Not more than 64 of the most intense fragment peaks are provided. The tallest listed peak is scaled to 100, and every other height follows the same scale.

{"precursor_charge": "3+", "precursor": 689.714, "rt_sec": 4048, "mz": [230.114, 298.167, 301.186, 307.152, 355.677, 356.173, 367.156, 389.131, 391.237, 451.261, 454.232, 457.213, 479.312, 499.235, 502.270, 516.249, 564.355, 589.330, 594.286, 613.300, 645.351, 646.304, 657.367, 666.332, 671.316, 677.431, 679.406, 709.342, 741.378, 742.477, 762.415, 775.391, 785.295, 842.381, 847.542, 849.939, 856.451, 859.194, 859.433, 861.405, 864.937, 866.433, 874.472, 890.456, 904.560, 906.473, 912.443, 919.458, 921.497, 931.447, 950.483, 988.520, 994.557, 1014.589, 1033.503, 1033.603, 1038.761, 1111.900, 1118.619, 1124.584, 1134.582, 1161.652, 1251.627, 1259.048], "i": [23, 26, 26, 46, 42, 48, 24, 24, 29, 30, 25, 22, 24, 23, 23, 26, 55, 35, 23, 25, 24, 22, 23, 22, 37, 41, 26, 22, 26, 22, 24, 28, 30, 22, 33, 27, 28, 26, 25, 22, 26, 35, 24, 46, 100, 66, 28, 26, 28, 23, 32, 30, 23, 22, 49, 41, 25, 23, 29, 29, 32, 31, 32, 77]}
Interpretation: PSLMSPPPVQEGGLLLYLR (0.99)
Modifications: none; Monoisotopic mass: 2066.1234 Da; Intensity explained: 27%; Cleavages seen: 11 of 18; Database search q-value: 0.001
Ions assigned:
451.26 → y(3) +YLR
564.36 → y(4) +L
677.43 → y(5) +L
847.54 → y(7) +GL
904.56 → y(8) +G
1033.60 → y(9) +E
1161.65 → y(10) +Q
679.41 → y(12)(2+) +PV
657.37 → y(18)(3+)
516.25 → b(5)
613.30 → b(6) +P
906.47 → b(9) +PPV
391.24 → internal PPPV
454.23 → internal PVQE

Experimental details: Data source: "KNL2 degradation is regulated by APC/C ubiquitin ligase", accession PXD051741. Species sampled: Arabidopsis thaliana. Sample conditions: extract: IgG bead affinity purification, in-gel tryptic digest. Proteins were subjected to digestion with trypsin. These spectra were measured on maXis.